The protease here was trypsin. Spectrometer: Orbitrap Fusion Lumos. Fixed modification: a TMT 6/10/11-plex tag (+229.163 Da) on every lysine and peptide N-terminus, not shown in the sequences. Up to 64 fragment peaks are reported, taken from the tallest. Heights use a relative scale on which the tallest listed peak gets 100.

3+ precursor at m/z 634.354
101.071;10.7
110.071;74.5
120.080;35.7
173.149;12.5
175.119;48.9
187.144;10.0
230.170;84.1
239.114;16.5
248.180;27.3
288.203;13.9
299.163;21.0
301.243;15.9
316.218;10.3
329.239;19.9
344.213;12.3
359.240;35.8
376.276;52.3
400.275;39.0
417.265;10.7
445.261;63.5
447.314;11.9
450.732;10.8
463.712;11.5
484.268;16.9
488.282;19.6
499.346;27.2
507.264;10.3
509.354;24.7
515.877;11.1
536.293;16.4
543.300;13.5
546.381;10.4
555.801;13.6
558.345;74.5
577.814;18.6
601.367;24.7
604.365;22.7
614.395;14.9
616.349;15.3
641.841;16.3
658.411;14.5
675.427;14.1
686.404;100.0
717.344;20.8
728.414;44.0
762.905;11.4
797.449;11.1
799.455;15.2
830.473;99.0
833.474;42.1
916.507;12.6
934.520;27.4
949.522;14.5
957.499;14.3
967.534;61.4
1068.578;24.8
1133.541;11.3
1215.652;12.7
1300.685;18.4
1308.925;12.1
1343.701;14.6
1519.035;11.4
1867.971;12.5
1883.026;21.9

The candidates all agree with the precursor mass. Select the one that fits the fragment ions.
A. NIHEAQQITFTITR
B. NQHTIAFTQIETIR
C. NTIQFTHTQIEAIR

Choice C, NTIQFTHTQIEAIR.

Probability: 99%
Ions assigned: 686.40 = b4 | 830.47 = y7 | 230.17 = intact tag | 110.07 = imm(H) | 558.35 = b3 | 445.26 = b2 | 967.53 = y8 | 175.12 = y1 | 833.47 = b5 | 359.24 = y3 | 120.08 = imm(F) | 934.52 = b6 | 1068.58 = y9 | 601.37 = y5 | 488.28 = y4 | 577.81 = b8-H2O 2+ | 1300.69 = b9 | 484.27 = y8 2+ | 239.11 = internal-TH | 536.29 = b7 2+ | 641.84 = b9-H2O 2+ | 1343.70 = y11 | 658.41 = a4 | 949.52 = y8-H2O | 288.20 = y2 | 1215.65 = y10 | 916.51 = b6-H2O | 344.21 = b1 | 762.91 = b11-H2O 2+ | 417.27 = a2 | 101.07 = imm(Q) | 316.22 = a1